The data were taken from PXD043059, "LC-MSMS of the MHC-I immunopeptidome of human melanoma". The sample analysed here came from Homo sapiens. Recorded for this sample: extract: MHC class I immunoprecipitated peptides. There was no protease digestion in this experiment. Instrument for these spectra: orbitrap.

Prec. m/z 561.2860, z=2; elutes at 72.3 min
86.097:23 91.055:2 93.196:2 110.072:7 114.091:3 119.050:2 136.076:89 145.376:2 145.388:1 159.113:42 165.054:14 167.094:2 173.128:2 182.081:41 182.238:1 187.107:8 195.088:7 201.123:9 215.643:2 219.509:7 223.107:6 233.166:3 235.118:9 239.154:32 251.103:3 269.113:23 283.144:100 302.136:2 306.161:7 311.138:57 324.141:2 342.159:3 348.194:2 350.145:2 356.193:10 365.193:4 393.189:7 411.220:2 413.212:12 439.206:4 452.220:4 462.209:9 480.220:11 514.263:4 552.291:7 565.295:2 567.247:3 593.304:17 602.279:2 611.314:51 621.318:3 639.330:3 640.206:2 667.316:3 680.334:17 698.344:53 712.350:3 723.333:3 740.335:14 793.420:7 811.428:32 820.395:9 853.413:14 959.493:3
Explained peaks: y(3) +HSL at 356.193, y(4) +G at 413.212, y(5) +T at 514.263, y(6) +P at 611.314, y(6) 2+ at 306.161, y(7) +S at 698.344, y(8) +I at 811.428, b(2) +YF at 311.138, b(8) 2+ at 452.220, y(1)-H2O at 114.091, y(2)-H2O at 201.123, y(6)-H2O at 593.304, y(7)-H2O at 680.334, y(8)-H2O at 793.420, a(2) at 283.144, internal GH-CO at 167.094, internal GH at 195.088, internal FIS at 348.194, internal PTGH at 393.189, internal PTGHS at 480.220, immonium L/I at 86.097, immonium H at 110.072, immonium Y at 136.076
Proposed sequence: YFISPTGHSL 99%
Mods: none; Chemical formula: C53H76N12O15; Monoisotopic mass: 1120.5553 Da; Error: +1.9 ppm; Cleavages seen: 7 of 9; Order not shown by the fragments: Y1-F2, S9-L10